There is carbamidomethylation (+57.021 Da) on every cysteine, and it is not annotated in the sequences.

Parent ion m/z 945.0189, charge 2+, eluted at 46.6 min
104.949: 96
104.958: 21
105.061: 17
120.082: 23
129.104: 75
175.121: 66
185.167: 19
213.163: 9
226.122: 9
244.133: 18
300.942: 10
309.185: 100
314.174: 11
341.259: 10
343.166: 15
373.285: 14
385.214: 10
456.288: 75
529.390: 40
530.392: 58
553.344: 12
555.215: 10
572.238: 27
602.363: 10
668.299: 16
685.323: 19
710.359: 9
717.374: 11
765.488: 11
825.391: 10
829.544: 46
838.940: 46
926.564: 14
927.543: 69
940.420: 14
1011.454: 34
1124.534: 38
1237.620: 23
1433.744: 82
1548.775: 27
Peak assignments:
- 175.121: y1
- 710.359: y6
- 825.391: y7
- 940.420: y8
- 1011.454: y9
- 1124.534: y10
- 1237.620: y11
- 1433.744: y13
- 717.374: y13++
- 1548.775: y14
- 838.940: y15++
- 213.163: b2
- 341.259: b3
- 456.288: b4
- 553.344: b5
- 765.488: b7
- 185.167: a2
Assignment: VIKDPVILADDEATYAR [0.99]
PTMs: none
Theoretical neutral mass: 1887.9942 Da
Share of listed intensity explained: 41%
Organism: Carnobacterium maltaromaticum
Precursor neutral mass: 1888.023 Da

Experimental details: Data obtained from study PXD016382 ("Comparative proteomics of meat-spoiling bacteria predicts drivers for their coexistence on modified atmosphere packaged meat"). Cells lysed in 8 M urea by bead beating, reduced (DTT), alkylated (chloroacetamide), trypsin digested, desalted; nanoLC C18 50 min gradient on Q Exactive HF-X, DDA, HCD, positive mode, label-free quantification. Experimental condition: material: bacterial cells; medium: meat simulation medium; time: exponential growth phase. The digest was prepared with trypsin. Data were collected with HCD fragmentation on Q Exactive HF-X.